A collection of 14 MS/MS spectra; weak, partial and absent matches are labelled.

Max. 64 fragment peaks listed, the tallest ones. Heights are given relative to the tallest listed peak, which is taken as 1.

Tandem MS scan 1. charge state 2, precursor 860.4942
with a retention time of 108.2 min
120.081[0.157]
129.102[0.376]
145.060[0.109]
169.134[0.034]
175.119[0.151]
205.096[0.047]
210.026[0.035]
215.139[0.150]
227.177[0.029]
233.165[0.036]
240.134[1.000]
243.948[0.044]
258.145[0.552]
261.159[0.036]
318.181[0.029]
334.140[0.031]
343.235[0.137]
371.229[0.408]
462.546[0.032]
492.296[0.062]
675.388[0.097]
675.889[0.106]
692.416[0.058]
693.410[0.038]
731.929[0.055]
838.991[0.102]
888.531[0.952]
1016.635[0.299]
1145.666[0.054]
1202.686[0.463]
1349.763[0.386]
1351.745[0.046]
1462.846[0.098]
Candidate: [Carbamyl]-TLLFGEKPVTVFGIR [90%]
Modified residues: carbamylation on the N-terminus | Monoisotopic mass: 1718.9719 Da
Peak labels: y1 at 175.12, y4 at 492.30, y6 at 692.42, y8 at 888.53, y9 at 1016.64, y10 at 1145.67, y11 at 1202.69, y12 at 1349.76, y12(2+) at 675.39, y13 at 1462.85, y13(2+) at 731.93, b1 at 145.06, b2 at 258.15, b3 at 371.23, b2-H2O at 240.13, a3 at 343.24, internal FG at 205.10, internal LL at 227.18, internal LF-CO at 233.17, internal LF at 261.16, internal LFG at 318.18, internal FGE at 334.14, imm(F) at 120.08, y12(2+) isotope at 675.89

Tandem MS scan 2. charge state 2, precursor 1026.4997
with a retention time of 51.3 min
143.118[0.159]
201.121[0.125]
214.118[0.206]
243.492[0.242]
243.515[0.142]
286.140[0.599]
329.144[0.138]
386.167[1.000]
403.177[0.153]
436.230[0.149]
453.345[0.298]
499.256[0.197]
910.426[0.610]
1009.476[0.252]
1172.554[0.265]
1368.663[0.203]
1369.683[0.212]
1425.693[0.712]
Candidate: [Carbamyl]-GLDGIQGPVYVGTGC[Carbamidomethyl]VFNR [90%]
Modified residues: carbamylation on the N-terminus and carbamidomethylation on C15 | Monoisotopic mass: 2050.9895 Da
Peak labels: y3 at 436.23, y8 at 910.43, y9 at 1009.48, y10 at 1172.55, y12 at 1368.66, y13 at 1425.69, b2 at 214.12, b3 at 329.14, b4 at 386.17, b5 at 499.26, internal LDG at 286.14

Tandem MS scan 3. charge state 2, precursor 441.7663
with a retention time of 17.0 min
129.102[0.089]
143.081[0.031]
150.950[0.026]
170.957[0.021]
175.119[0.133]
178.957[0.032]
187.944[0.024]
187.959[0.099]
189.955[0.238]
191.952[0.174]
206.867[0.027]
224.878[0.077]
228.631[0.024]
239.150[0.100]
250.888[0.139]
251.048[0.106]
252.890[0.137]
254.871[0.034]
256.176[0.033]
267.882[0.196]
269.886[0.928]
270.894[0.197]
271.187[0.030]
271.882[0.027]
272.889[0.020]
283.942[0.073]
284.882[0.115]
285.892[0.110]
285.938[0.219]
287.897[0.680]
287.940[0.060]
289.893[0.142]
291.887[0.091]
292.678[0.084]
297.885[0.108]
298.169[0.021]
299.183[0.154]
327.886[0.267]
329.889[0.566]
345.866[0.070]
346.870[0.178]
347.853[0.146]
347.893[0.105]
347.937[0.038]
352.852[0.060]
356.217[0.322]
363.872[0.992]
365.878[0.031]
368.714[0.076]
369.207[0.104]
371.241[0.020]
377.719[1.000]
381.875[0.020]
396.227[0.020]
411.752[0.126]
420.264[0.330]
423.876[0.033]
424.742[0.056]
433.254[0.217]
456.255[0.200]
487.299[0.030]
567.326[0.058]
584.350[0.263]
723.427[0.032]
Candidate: [Carbamyl]-VRPPSRK [35%]
Peak labels: y4 at 487.30, y5 at 584.35, y5(2+) at 292.68, b1 at 143.08, b2 at 299.18, b6(2+) at 368.71, y1-H2O at 129.10, y5-NH3 at 567.33, y6-NH3 at 723.43, a2 at 271.19, prec-NH3(2+) at 433.25

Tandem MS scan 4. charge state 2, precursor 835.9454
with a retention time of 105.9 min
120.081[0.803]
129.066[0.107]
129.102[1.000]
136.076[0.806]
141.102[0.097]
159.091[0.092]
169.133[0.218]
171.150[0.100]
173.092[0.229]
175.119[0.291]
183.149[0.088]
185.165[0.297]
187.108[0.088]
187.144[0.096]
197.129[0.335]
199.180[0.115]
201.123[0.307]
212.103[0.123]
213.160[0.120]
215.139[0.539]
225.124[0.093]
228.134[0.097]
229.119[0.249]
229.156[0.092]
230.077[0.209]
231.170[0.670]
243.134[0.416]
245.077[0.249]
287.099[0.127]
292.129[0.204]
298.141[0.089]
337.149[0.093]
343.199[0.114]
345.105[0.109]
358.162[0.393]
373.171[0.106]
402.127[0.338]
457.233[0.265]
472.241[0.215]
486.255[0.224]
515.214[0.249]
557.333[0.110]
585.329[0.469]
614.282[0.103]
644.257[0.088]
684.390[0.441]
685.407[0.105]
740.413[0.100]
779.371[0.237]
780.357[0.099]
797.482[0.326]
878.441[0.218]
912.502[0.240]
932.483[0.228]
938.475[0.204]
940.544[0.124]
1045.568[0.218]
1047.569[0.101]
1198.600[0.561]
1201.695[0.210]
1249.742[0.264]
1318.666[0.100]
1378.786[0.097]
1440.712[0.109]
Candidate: VKDEIVLDGNDIELV [99%]
Modified residues: none | Monoisotopic mass: 1669.8774 Da | Peptide ends: one end was not made by the enzyme
Peak labels: y2 at 231.17, b3 at 343.20, b4 at 472.24, b5 at 585.33, b6 at 684.39, b7 at 797.48, b8 at 912.50, b11 at 1198.60, b13 at 1440.71, y2-H2O at 213.16, a5 at 557.33, internal DGN at 287.10, internal DEI at 358.16, internal KDE at 373.17, internal DGND at 402.13, internal DEIV at 457.23, internal KDEI at 486.26

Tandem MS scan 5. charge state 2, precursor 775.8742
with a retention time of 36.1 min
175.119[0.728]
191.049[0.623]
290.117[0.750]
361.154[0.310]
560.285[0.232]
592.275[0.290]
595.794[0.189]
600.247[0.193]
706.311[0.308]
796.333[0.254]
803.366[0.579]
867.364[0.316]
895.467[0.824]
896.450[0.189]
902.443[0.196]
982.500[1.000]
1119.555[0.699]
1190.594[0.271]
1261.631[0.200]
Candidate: [Carbamyl]-M[Oxidation]VAAHSSQQIYTR [90%]
Modified residues: carbamylation on the N-terminus and oxidation on M1 | Monoisotopic mass: 1549.7307 Da
Peak labels: y1 at 175.12, y7 at 895.47, y8 at 982.50, y9 at 1119.56, y9(2+) at 560.29, y10 at 1190.59, y10(2+) at 595.79, y11 at 1261.63, b1 at 191.05, b2 at 290.12, b3 at 361.15

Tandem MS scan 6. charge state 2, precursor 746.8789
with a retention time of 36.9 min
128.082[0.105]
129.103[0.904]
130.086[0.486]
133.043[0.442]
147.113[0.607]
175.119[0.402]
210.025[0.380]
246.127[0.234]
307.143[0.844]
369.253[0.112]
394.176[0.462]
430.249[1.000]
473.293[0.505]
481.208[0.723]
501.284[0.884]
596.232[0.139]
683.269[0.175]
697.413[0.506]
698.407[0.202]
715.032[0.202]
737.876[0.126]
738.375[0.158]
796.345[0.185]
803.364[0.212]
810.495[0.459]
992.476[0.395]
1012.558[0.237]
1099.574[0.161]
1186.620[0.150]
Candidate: C[Carbamidomethyl]LK[Methyl]APILSDSSC[Carbamidomethyl]K [85%]
Modified residues: carbamidomethylation on C1, methylation on K3 and carbamidomethylation on C12 | Monoisotopic mass: 1491.7425 Da | Source protein: Serine protease 1 (PRSS1, P00760)
Peak labels: y1 at 147.11, y2 at 307.14, y3 at 394.18, y4 at 481.21, y5 at 596.23, y6 at 683.27, y7 at 796.35, b6 at 697.41, b7 at 810.50, b9 at 1012.56, b10 at 1099.57, b11 at 1186.62, y1-H2O at 129.10, y1-NH3 at 130.09, a1 at 133.04, a2 at 246.13, prec-H2O(2+) at 737.88, prec-NH3(2+) at 738.38

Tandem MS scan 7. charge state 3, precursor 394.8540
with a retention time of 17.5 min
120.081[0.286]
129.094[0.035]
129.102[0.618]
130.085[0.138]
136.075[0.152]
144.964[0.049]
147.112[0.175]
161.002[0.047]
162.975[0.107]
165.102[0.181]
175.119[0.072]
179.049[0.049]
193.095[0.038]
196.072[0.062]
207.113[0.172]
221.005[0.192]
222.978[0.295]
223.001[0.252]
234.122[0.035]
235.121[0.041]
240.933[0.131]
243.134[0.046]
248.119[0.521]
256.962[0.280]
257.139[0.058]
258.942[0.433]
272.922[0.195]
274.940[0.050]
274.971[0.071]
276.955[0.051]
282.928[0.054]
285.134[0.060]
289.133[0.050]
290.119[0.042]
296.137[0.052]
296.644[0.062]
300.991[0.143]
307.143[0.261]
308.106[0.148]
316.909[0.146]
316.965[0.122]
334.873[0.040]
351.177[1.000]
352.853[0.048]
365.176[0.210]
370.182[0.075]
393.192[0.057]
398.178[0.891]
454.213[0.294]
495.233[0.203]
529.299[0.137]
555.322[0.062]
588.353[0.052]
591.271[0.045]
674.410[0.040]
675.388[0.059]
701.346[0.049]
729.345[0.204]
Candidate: N[Ammonia-loss]GSRPPHFC[Carbamidomethyl]K [70%]
Peak labels: y1 at 147.11, y2 at 307.14, y3 at 454.21, y4 at 591.27, y4(2+) at 296.14, y6(2+) at 393.19, b4 at 398.18, b5 at 495.23, b5(2+) at 248.12, b6(2+) at 296.64, b7 at 729.35, b7(2+) at 365.18, y1-H2O at 129.10, y1-NH3 at 130.09, y2-H2O at 289.13, y2-NH3 at 290.12, a4 at 370.18, a7 at 701.35, imm(F) at 120.08

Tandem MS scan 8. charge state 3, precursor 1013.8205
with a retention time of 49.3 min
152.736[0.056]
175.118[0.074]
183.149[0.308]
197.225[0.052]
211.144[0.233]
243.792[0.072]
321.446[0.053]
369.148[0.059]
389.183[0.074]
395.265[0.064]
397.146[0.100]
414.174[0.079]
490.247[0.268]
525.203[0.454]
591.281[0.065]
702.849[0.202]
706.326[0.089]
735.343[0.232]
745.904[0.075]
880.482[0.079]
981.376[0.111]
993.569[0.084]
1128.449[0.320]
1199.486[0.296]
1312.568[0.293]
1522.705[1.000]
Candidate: [Carbamyl]-TDHQPIKEGALGNIPIIAFC[Carbamidomethyl]DTDSPMR [40%]
Peak labels: y1 at 175.12, y4 at 490.25, y6 at 706.33, y8 at 981.38, y9 at 1128.45, y10 at 1199.49, y11 at 1312.57, y13 at 1522.71, b3 at 397.15, b4 at 525.20, b6 at 735.34, b13(2+) at 702.85, a3 at 369.15, internal PI-CO at 183.15, internal PI at 211.14, internal PIIA at 395.27

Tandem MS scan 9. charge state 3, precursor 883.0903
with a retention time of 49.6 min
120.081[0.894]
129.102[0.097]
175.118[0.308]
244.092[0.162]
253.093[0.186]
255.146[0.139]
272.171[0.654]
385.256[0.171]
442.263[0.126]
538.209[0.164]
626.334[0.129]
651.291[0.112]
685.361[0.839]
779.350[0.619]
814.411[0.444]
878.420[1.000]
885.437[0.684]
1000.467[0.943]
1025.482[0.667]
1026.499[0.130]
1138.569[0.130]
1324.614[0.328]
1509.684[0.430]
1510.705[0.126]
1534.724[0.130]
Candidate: DHPGMIQVFLGQN[Ammonia-loss]GGLDAEGNELPR [70%]
Peak labels: y1 at 175.12, y2 at 272.17, y3 at 385.26, y6 at 685.36, y7 at 814.41, y8 at 885.44, y9 at 1000.47, y13 at 1324.61, y15 at 1509.68, b2 at 253.09, b5 at 538.21, b6 at 651.29, b7 at 779.35, b8 at 878.42, b9 at 1025.48, b10 at 1138.57, b15 at 1534.72, y2-NH3 at 255.15, internal NE at 244.09, internal PGMIQV at 626.33, imm(F) at 120.08

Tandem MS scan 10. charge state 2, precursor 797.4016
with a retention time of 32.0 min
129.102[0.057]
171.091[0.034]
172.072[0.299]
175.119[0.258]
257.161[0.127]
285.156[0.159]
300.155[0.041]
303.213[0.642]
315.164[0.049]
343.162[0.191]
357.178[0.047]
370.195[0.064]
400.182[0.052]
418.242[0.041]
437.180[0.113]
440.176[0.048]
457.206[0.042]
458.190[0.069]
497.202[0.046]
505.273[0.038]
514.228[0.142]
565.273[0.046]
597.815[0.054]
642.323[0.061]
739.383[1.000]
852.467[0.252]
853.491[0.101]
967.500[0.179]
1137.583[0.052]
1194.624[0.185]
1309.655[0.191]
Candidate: [Carbamyl]-GALDGGLDIPHSDKR [90%]
Modified residues: carbamylation on the N-terminus | Monoisotopic mass: 1592.7907 Da
Peak labels: y1 at 175.12, y2 at 303.21, y3 at 418.24, y4 at 505.27, y5 at 642.32, y6 at 739.38, y7 at 852.47, y8 at 967.50, y11 at 1194.62, y11(2+) at 597.82, y12 at 1309.66, b2 at 172.07, b3 at 285.16, b4 at 400.18, b5 at 457.21, b6 at 514.23, a3 at 257.16, internal ALD at 300.16, internal LDGG at 343.16, internal ALDG at 357.18, internal PHSD at 437.18, internal PHSDK at 565.27

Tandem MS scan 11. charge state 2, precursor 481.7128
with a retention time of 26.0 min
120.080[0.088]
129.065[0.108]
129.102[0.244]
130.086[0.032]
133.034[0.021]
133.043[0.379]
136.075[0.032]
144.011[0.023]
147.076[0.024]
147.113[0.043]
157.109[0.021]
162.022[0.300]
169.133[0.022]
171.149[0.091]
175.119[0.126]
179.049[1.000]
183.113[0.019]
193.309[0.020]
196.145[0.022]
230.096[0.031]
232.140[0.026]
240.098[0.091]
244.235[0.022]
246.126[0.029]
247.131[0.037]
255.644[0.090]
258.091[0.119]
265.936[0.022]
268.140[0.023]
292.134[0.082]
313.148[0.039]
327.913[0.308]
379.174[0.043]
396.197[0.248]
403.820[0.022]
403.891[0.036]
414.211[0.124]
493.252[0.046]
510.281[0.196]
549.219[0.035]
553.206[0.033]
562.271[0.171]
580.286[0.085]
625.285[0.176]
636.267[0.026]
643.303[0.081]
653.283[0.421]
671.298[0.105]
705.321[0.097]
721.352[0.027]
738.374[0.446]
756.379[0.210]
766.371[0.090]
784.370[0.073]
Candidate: EQRPC[Carbamidomethyl]LC[Carbamidomethyl] [95%]
Modified residues: carbamidomethylation on C5 and carbamidomethylation on C7 | Monoisotopic mass: 961.4110 Da | Peptide ends: one end was not made by the enzyme
Peak labels: y1 at 179.05, y2 at 292.13, y4 at 549.22, y5 at 705.32, b3 at 414.21, b5 at 671.30, b2-H2O at 240.10, b3-H2O at 396.20, b4-H2O at 493.25, b4-H2O(2+) at 247.13, b5-H2O at 653.28, b6-H2O at 766.37, a5 at 643.30, imm(C(cam)) at 133.04

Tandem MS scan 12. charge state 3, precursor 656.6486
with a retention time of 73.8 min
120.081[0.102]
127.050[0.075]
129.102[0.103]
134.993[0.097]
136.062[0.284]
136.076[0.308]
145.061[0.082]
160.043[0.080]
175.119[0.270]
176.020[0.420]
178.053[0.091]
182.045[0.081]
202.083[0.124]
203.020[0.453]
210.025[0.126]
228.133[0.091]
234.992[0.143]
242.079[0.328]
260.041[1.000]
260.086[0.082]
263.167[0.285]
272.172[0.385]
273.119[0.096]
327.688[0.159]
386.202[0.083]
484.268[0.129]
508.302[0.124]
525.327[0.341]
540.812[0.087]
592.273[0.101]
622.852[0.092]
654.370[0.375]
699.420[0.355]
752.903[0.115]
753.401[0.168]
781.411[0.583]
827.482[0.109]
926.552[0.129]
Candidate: GSDM[Oxidation]GGGFYLVVDEPRPR [99%]
Modified residues: oxidation on M4 | Monoisotopic mass: 1966.9207 Da | Peptide ends: one end was not made by the enzyme
Peak labels: y1 at 175.12, y2 at 272.17, y4 at 525.33, y4(2+) at 263.17, y5 at 654.37, y5(2+) at 327.69, y8(2+) at 484.27, y9(2+) at 540.81, y13(2+) at 752.90, y14(2+) at 781.41, b2 at 145.06, b3 at 260.09, y4-NH3 at 508.30, b2-H2O at 127.05, b3-H2O at 242.08, imm(F) at 120.08, imm(Y) at 136.08, y13(2+) isotope at 753.40

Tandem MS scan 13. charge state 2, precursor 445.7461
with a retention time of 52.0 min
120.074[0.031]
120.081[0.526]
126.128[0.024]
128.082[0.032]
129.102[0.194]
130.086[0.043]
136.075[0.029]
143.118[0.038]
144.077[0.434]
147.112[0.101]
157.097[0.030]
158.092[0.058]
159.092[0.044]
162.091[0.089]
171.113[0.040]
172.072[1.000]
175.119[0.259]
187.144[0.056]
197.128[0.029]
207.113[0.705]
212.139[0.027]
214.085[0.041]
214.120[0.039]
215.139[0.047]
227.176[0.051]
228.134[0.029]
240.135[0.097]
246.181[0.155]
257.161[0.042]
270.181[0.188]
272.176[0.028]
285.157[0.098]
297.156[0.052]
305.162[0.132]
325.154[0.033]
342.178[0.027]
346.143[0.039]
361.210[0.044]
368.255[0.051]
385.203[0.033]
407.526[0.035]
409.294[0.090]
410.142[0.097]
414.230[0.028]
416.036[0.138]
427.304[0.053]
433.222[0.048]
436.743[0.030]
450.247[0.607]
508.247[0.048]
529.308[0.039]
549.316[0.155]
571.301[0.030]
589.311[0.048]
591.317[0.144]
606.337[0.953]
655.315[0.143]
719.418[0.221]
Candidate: [Carbamidomethyl]-GGLGVGAFR [70%]
Peak labels: y1 at 175.12, y4 at 450.25, y5 at 549.32, y6 at 606.34, y7 at 719.42, b2 at 172.07, b3 at 285.16, b4 at 342.18, y1-NH3 at 158.09, y2-NH3 at 305.16, y4-NH3 at 433.22, y6-NH3 at 589.31, a2 at 144.08, a3 at 257.16, prec-H2O(2+) at 436.74, internal GV-CO at 129.10, internal GL-CO at 143.12, internal GV at 157.10, internal GL at 171.11, internal GVG at 214.12, internal GLG at 228.13, internal LGV at 270.18, imm(F) at 120.08

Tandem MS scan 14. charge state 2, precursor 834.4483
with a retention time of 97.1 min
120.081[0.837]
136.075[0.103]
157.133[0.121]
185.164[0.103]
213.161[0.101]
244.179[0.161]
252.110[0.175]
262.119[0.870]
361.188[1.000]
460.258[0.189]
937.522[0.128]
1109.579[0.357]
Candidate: [Carbamyl]-AFVVVGDGNGHVGLGVK [35%]
Peak labels: y10 at 937.52, y12 at 1109.58, b2 at 262.12, b3 at 361.19, b4 at 460.26, imm(F) at 120.08

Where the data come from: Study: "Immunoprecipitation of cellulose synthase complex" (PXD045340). The sample was taken from Arabidopsis thaliana. Sample conditions: material: seedlings; genotype: expressing LTi6b-GFP; treatment: control bait LTi6b-GFP; time: 10 days old; extract: GFP-Trap immunoprecipitation, on-bead trypsin digest. Peptides were generated by digestion with trypsin. These are HCD spectra acquired on Q Exactive.